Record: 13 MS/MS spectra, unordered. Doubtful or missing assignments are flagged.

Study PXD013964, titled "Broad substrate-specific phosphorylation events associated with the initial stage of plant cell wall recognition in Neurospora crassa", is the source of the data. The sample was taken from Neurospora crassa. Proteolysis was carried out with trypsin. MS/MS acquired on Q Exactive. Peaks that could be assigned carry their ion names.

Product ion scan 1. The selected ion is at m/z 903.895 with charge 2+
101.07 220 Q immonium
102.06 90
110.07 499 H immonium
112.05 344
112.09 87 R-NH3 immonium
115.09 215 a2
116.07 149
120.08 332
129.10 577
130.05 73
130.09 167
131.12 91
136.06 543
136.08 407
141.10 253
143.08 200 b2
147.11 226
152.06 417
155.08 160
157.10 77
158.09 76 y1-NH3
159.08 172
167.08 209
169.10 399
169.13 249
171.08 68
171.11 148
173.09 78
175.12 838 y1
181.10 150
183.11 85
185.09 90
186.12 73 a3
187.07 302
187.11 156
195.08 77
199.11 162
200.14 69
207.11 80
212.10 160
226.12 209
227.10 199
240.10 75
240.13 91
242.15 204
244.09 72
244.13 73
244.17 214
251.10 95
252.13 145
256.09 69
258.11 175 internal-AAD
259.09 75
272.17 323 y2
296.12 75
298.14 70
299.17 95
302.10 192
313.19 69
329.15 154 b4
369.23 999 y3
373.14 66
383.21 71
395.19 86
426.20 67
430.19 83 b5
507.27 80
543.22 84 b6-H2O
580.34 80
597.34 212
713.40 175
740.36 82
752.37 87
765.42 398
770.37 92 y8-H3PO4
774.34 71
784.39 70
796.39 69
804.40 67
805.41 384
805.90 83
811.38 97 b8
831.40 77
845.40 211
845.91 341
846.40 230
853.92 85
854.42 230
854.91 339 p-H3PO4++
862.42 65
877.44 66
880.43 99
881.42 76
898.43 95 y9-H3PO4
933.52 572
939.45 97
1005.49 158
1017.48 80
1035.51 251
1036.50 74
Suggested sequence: AAADTMLHQASSSS[Phospho]PPR
Certainty: 0.55
Alternatives: AAADTMLHQAS[Phospho]SSSPPR (0.25); AAADTMLHQASS[Phospho]SSPPR (0.10); AAADTMLHQASSS[Phospho]SPPR (0.10)
Positional isomers that this scan does not fully resolve.

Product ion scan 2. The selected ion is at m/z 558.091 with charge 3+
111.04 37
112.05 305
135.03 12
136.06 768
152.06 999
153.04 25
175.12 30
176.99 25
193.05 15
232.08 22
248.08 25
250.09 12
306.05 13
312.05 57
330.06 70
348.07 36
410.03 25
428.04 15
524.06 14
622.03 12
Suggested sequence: unidentified

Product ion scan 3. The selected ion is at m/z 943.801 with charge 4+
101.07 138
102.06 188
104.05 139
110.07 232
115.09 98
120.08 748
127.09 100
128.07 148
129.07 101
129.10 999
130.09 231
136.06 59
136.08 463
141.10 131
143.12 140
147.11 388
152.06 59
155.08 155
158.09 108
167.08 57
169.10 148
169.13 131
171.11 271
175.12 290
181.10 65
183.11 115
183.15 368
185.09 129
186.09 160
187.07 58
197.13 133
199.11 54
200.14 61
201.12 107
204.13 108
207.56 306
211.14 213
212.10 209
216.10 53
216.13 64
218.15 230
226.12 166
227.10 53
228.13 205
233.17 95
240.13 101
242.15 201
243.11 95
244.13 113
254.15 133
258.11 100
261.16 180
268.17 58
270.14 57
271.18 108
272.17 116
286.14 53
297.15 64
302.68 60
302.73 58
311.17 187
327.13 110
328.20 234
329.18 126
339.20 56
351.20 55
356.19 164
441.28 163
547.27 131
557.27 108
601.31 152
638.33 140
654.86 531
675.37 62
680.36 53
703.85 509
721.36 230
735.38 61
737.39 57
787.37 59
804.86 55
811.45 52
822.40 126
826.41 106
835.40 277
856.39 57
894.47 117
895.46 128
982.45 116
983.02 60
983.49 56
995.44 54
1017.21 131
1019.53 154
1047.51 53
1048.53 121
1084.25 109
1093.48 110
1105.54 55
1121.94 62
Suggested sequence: no confident match

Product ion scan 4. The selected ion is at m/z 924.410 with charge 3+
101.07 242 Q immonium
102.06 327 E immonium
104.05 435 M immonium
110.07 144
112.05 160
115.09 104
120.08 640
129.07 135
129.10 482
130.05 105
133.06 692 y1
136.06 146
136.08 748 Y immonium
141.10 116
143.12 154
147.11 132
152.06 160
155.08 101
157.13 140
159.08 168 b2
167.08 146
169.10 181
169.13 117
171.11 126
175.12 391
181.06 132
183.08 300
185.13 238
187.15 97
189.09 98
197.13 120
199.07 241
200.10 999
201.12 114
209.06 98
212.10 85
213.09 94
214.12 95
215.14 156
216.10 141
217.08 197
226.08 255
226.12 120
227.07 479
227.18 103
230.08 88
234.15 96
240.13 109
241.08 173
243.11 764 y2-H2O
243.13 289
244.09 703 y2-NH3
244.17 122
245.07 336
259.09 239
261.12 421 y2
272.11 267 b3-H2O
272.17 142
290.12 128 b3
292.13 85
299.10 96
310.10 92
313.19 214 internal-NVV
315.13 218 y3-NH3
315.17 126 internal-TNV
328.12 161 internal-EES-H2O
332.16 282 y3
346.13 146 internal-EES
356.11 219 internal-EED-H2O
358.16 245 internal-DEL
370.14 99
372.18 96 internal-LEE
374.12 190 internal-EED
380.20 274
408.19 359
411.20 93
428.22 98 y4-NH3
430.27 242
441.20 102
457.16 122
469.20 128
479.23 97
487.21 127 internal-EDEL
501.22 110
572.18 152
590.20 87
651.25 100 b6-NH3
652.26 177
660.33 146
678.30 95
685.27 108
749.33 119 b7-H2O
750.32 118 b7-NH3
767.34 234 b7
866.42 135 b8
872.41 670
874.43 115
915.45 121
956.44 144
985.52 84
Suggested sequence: ASMYTNVVDNSALEESEEDELLAQN
Certainty: 0.90
Alternatives: -

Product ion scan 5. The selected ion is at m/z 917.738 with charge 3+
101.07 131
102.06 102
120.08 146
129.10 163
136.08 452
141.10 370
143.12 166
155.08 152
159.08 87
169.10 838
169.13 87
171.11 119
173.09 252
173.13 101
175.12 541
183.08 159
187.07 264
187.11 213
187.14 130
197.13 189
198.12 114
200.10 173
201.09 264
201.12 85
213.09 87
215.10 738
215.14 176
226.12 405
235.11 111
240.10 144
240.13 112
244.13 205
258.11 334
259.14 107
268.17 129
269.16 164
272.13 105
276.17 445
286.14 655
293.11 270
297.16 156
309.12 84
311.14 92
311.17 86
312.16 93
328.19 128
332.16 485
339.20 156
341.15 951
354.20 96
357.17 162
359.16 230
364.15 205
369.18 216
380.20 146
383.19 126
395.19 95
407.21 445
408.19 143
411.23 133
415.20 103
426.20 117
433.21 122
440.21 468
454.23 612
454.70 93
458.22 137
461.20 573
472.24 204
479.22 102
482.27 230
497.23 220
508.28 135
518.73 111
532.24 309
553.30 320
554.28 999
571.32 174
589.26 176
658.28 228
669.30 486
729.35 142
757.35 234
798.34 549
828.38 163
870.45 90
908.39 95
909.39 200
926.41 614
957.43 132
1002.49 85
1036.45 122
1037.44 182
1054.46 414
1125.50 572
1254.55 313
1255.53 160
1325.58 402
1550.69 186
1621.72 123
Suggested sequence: no reliable match

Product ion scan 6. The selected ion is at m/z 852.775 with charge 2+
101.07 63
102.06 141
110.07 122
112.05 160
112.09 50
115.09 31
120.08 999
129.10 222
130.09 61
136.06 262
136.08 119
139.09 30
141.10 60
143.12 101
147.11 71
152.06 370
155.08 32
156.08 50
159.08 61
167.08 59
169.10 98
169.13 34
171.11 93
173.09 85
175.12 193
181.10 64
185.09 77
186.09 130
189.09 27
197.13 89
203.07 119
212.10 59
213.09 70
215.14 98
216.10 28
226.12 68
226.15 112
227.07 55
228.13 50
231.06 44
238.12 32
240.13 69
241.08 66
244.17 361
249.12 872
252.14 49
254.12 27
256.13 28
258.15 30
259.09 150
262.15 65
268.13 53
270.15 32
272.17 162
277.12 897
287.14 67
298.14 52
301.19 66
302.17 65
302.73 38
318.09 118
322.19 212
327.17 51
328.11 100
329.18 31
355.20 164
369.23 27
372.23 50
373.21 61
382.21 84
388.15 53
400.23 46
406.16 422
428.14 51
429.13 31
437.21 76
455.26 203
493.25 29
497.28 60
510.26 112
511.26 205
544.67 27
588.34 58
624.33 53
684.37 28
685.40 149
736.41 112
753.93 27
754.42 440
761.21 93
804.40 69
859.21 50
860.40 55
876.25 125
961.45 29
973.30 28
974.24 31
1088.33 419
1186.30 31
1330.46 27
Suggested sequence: no reliable match

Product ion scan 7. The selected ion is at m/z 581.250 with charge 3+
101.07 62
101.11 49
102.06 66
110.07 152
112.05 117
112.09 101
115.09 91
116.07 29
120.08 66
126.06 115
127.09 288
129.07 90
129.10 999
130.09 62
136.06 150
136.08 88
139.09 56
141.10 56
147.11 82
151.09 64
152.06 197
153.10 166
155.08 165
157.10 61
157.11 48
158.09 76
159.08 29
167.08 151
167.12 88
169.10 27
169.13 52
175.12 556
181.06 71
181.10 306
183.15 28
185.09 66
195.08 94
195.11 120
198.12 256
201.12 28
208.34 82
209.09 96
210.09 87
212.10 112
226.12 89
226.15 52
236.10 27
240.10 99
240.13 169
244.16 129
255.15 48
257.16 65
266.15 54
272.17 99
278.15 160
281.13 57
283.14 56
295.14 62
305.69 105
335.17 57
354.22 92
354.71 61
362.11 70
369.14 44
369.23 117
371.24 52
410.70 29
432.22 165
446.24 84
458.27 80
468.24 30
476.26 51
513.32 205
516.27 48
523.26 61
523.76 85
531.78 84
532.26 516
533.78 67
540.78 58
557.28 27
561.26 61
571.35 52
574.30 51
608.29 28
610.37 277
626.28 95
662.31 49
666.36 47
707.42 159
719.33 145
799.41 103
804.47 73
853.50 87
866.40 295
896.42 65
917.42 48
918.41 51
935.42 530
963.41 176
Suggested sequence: no confident match

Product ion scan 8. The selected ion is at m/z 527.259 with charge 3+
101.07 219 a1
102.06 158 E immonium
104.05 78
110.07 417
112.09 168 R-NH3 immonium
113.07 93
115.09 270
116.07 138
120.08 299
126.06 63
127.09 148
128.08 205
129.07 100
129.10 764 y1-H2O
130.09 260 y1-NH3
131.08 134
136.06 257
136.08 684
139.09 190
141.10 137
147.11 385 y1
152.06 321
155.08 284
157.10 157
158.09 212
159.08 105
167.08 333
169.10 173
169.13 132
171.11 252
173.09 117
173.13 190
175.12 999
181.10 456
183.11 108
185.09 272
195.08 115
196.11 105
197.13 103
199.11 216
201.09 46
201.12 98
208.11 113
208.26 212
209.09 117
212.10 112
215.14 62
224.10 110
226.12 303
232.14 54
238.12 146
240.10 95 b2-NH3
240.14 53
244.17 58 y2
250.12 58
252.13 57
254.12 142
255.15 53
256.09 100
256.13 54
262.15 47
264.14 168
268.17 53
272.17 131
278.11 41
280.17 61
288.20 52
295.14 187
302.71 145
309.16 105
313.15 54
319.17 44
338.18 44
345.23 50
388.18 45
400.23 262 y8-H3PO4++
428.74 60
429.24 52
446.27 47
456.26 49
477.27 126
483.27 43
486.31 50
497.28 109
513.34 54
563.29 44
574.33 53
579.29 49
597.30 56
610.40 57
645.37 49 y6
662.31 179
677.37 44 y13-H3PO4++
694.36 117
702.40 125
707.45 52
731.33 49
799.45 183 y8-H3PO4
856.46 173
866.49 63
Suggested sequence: QQRAAQAT[Phospho]GKSEPK
Certainty: 0.55
Alternatives: QQRAAQATGKS[Phospho]EPK (0.10)
Positional isomers that this scan does not fully resolve.

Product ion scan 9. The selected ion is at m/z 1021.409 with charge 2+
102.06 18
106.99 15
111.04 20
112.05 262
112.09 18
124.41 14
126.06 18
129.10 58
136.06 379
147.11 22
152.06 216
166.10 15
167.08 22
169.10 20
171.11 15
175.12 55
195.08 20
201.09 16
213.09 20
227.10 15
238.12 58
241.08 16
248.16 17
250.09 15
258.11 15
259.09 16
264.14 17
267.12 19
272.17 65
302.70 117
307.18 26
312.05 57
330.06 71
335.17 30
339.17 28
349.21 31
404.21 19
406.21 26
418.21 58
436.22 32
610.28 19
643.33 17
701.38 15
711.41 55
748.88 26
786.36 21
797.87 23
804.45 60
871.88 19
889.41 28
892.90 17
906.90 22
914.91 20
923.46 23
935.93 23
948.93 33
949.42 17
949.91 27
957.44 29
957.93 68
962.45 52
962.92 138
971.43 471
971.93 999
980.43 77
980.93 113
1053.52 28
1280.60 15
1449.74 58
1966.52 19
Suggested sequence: none found

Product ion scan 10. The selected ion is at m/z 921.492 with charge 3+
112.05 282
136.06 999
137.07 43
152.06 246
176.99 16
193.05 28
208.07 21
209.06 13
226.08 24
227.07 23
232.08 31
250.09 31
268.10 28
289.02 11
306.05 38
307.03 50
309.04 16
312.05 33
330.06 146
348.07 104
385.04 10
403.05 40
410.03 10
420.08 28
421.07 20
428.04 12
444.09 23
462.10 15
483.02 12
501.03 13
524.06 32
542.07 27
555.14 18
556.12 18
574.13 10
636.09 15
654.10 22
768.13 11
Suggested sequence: unidentified

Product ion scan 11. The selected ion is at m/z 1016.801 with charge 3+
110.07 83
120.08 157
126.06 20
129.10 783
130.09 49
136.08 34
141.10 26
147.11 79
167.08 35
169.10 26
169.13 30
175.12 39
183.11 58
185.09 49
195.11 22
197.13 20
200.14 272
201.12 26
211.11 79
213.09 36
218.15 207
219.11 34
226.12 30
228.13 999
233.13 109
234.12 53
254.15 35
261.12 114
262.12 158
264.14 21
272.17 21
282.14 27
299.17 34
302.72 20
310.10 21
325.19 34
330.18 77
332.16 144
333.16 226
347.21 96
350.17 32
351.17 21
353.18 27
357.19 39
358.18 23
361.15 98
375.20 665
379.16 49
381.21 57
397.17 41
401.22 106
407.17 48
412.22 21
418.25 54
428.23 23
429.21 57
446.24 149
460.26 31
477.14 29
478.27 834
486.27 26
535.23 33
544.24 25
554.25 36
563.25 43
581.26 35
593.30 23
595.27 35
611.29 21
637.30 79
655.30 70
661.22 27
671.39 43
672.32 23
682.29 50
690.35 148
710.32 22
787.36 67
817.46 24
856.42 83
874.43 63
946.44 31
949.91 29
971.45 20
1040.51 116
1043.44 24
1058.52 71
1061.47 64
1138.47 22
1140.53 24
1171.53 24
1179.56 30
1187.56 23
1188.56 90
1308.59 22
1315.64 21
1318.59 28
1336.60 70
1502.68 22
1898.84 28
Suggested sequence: not identified

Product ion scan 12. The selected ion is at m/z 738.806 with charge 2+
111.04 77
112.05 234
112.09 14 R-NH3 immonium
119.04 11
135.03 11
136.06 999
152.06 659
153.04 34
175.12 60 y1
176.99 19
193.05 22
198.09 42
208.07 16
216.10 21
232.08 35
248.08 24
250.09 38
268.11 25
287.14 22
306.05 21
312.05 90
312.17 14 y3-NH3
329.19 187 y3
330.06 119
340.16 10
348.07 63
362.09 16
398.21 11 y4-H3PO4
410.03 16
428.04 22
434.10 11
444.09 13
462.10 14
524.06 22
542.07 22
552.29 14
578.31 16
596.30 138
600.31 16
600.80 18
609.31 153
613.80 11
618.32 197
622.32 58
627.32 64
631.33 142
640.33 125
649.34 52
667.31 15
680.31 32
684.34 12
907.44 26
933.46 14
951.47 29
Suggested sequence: Y[Phospho]PFDKLHS[Phospho]PGR
Certainty: 0.30
Alternatives: -

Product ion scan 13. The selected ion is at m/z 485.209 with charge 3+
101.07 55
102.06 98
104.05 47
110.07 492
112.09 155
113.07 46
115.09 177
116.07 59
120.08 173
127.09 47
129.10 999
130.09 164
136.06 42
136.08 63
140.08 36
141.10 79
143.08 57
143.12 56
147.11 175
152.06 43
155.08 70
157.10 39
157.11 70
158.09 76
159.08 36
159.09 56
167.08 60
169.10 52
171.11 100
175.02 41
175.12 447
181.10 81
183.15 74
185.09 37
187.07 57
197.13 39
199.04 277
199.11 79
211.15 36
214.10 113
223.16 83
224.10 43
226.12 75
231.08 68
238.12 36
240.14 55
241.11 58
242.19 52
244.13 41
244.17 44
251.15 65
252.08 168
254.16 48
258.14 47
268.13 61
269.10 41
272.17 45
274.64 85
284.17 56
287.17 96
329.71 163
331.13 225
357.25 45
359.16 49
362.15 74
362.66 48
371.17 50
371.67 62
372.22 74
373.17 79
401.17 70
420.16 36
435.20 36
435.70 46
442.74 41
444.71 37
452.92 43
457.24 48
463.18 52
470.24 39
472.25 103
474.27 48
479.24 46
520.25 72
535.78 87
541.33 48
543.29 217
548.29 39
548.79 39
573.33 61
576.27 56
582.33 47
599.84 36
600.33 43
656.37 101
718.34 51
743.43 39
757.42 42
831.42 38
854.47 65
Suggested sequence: unknown